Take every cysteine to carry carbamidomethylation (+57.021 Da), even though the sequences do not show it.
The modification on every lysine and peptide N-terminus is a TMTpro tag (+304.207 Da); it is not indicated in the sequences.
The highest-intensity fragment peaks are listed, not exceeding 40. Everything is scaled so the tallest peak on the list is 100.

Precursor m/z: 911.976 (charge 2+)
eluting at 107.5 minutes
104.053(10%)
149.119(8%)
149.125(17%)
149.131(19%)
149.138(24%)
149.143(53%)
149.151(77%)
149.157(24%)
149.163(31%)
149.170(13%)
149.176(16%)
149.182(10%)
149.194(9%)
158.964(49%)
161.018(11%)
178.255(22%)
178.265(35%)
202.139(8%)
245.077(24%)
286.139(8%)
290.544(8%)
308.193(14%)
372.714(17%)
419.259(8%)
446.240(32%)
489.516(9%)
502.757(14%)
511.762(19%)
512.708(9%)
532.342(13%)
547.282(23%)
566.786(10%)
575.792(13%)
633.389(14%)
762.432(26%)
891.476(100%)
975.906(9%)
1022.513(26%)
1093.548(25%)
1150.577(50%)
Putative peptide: NLTEEMAGLDEIIA, almost certain, 99%
Molecular formula: C72[13C]7H132N16[15N]2O28S
Intensity explained: 31%
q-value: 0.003
Source protein: Myosin-6 (Myh6, Q02566)
Residues: 979-992
Taxon: Mus musculus
Termini: one end was not made by the enzyme
Labelled peaks:
891.476: b5
1150.577: b8
1022.513: b6
762.432: b4
1093.548: b7
633.389: b3
532.342: b2
104.053: imm(M)
286.139: int. GLD
419.259: b1

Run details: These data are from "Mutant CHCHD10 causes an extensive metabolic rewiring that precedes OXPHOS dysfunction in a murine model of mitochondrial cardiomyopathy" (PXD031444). Organism: Mus musculus. Conditions of this sample: material: heart. Cleavage enzyme: trypsin. Fragmentation: HCD; instrument: Orbitrap Fusion Lumos.